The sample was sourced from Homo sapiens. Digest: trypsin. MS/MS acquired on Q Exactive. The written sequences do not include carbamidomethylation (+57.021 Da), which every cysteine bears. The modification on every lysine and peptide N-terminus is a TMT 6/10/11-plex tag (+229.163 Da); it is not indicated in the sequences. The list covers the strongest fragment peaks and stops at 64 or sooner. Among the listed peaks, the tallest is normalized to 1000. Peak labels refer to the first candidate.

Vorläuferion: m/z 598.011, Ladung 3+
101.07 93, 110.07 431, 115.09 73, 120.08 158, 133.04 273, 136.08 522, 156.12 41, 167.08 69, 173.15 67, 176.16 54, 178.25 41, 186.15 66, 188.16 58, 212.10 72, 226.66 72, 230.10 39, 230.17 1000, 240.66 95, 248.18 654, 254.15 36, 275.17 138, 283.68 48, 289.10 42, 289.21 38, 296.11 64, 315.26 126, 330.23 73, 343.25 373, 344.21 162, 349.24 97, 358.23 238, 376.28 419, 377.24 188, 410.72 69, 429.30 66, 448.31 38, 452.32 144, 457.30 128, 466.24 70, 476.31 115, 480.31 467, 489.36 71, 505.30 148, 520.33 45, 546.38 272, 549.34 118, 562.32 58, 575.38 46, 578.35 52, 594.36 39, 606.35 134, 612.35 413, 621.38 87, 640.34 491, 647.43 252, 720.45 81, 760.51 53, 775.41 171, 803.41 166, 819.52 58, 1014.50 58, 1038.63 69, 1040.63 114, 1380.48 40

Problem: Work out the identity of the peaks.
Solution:
101.07  immonium Q
110.07  immonium H
133.04  immonium C(cam)
136.08  immonium Y
230.17  tag ion
240.66  b2(2+)
315.26  a1
343.25  b1
376.28  y1
452.32  a2
466.24  b5(2+)
480.31  b2
489.36  y2
546.38  y3
612.35  a3
640.34  b3
647.43  y4
760.51  y5
775.41  a4
803.41  b4
1014.50  b6-H2O

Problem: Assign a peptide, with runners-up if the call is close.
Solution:
1. LHCYQTLTGIK 0.99

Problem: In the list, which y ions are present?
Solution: y1, y2, y3, y4 and y5.

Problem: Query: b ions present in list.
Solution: b1, b2, b3, b4 and b5.

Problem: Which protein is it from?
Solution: Trafficking protein particle complex subunit 4 (TRAPPC4, Q9Y296), residues 144 to 154.